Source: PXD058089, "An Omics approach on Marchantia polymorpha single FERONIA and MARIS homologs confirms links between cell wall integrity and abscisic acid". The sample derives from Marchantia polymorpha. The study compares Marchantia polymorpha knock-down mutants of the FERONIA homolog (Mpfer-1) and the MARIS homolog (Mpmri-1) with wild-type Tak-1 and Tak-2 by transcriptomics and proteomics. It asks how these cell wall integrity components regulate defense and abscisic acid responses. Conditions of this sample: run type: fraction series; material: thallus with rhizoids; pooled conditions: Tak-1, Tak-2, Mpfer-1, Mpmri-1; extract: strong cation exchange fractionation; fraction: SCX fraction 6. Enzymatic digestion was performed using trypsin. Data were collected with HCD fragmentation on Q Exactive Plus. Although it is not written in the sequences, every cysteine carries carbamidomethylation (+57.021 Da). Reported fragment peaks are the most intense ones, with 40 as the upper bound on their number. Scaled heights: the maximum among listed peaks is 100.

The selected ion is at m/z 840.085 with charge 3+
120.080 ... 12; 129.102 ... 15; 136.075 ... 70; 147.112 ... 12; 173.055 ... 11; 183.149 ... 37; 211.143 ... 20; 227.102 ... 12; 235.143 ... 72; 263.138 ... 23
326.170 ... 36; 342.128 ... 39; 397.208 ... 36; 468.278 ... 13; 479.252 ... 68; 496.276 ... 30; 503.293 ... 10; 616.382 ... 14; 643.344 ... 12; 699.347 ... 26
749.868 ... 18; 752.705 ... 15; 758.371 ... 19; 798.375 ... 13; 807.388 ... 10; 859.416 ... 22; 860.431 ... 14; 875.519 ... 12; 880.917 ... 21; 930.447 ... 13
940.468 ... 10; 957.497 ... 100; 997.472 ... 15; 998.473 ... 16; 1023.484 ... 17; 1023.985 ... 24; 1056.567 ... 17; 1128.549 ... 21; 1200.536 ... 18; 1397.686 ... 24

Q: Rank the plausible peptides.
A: VYPLDAVFDTPEDVPEDIKNNK [confident]

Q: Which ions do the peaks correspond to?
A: 957.497 -> y8, 235.143 -> a2, 136.075 -> Y immonium, 479.252 -> y8^2, 342.128 -> internal PED, 183.149 -> internal PL-CO, 326.170 -> internal PLD, 397.208 -> internal PLDA, 496.276 -> internal PLDAV, 699.347 -> y12^2, 1023.985 -> y18^2 isotope, 1397.686 -> y12, 263.138 -> b2, 1128.549 -> y20^2, 880.917 -> y15^2, 211.143 -> internal PL, 749.868 -> y13^2, 1056.567 -> y9, 1023.484 -> y18^2, 129.102 -> y1-H2O, 752.705 -> y20^3, 616.382 -> y5, 930.447 -> y16^2, 798.375 -> y14-H2O^2, 147.112 -> y1, 643.344 -> internal PLDAVF, 120.080 -> F immonium, 227.102 -> internal PE, 807.388 -> y14^2, 503.293 -> y4, 940.468 -> y8-NH3